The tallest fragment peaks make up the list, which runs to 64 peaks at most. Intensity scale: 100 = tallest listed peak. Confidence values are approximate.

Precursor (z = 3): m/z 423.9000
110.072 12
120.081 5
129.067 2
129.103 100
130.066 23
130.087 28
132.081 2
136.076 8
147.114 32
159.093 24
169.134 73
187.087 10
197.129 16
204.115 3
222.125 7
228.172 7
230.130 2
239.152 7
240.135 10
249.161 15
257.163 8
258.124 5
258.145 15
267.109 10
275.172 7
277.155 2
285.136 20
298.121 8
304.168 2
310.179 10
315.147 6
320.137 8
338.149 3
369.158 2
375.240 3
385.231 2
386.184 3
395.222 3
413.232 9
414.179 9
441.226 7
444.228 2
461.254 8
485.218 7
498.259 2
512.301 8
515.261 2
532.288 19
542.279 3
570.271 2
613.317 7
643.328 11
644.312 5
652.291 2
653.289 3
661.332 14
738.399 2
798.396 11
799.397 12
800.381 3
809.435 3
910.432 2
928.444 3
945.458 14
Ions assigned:
m/z 147.114: y1 +K
m/z 275.172: y2 +Q
m/z 461.254: y3 +W
m/z 532.288: y4 +A
m/z 661.332: y5 +E
m/z 798.396: y6 +H
m/z 945.458: y7 +F
m/z 197.129: b2 +PV
m/z 738.399: b6
m/z 809.435: b7 +A
m/z 498.259: b8²⁺ +W
m/z 129.103: y1-H2O
m/z 130.087: y1-NH3
m/z 257.163: y2-H2O
m/z 258.145: y2-NH3
m/z 444.228: y3-NH3
m/z 515.261: y4-NH3
m/z 643.328: y5-H2O
m/z 644.312: y5-NH3
m/z 928.444: y7-NH3
m/z 169.134: a2
m/z 228.172: VK internal
m/z 230.130: AW-CO internal
m/z 258.124: AW internal
m/z 267.109: HE internal
m/z 285.136: FH internal
m/z 315.147: WQ internal
m/z 320.137: HEA-H2O internal
m/z 338.149: HEA internal
m/z 375.240: VKF internal
m/z 386.184: AWQ internal
m/z 413.232: KFH internal
m/z 414.179: FHE internal
m/z 485.218: FHEA internal
m/z 512.301: VKFH internal
m/z 110.072: imm H
m/z 120.081: imm F
m/z 159.093: imm W
Peptide call: PVKFHEAWQK
Estimated confidence: very strong
Elemental formula: C61H88N16O14 | Share of listed intensity explained: 77% | Protein match: CTP synthase 2 (CTPS2, Q9NRF8) | Taxon: Homo sapiens | Precursor neutral mass: 1268.678 Da

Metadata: The sample under study is from Homo sapiens. Peptide fragmentation: HCD.